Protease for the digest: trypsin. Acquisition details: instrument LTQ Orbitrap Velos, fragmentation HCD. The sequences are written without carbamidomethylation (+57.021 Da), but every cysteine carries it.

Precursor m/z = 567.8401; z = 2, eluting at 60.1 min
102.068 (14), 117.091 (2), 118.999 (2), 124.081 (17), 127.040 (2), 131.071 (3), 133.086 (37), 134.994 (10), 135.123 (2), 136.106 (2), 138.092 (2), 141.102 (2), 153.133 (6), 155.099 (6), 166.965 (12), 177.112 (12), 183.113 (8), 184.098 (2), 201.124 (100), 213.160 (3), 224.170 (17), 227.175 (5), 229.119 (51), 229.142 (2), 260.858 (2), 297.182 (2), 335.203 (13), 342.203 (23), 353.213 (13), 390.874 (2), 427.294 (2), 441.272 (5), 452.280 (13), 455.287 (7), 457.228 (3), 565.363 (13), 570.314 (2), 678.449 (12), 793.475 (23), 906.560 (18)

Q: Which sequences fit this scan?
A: DLLDLLVEAK(+6.02)
Estimated confidence: almost certain

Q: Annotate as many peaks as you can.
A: {"135.123": "y1-18", "136.106": "y1-17", "153.133": "y1", "201.124": "a2", "213.160": "int(LV)", "224.170": "y2", "227.175": "int(LL)", "229.119": "b2", "335.203": "y3-18", "342.203": "b3", "353.213": "y3", "441.272": "int(DLLV)", "452.280": "y4", "455.287": "int(LLDL)", "457.228": "b4", "565.363": "y5", "570.314": "b5", "678.449": "y6", "793.475": "y7", "906.560": "y8"}

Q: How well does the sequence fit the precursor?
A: Calculated m/z 567.8392 implies an error of +1.5 ppm.